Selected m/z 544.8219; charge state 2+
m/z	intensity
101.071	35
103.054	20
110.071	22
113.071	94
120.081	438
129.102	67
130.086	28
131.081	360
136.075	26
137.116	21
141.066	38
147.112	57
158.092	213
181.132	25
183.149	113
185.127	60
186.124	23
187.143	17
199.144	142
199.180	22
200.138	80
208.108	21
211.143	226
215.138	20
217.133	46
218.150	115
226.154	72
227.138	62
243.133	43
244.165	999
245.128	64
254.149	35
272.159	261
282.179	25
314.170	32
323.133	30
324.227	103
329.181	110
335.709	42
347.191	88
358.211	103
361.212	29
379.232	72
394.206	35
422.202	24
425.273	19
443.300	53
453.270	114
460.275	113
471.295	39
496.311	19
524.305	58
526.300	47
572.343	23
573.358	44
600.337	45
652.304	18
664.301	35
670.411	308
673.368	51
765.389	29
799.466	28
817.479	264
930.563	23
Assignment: [Carbamidomethyl]-TLFPLIEAK
Confidence: 0.80
Close rivals: something unlisted [0.20]
Neutral mass: 1087.629 Da
Identified fragments:
* 120.081 = imm(F)
* 129.102 = y(1)-H2O+
* 130.086 = y(1)-NH3+
* 131.081 = a(1)+
* 147.112 = y(1)+
* 183.149 = internal PL-CO
* 200.138 = y(2)-H2O+
* 211.143 = internal PL
* 215.138 = internal IE-CO
* 217.133 = internal FP-CO
* 218.150 = y(2)+
* 243.133 = internal IE
* 244.165 = a(2)+
* 245.128 = internal FP
* 254.149 = b(2)-H2O+
* 272.159 = b(2)+
* 314.170 = internal IEA
* 324.227 = internal PLI
* 329.181 = y(3)-H2O+
* 335.709 = y(6)++
* 347.191 = y(3)+
* 358.211 = internal LFP
* 453.270 = internal PLIE
* 460.275 = y(4)+
* 471.295 = internal LFPL
* 524.305 = internal PLIEA
* 573.358 = y(5)+
* 670.411 = y(6)+
* 799.466 = y(7)-H2O+
* 817.479 = y(7)+
* 930.563 = y(8)+

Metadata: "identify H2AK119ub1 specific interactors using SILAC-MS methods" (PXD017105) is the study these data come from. Taxonomy: Homo sapiens. Experimental condition: strain: HEK293T; material: nuclear extract pull-down; extract: mononucleosome pull-down, in-gel digest; bait: H2AK119ub1 mononucleosome and unmodified H2A mononucleosome mixed. The proteins had been digested by trypsin. Acquisition details: instrument Q Exactive, fragmentation HCD.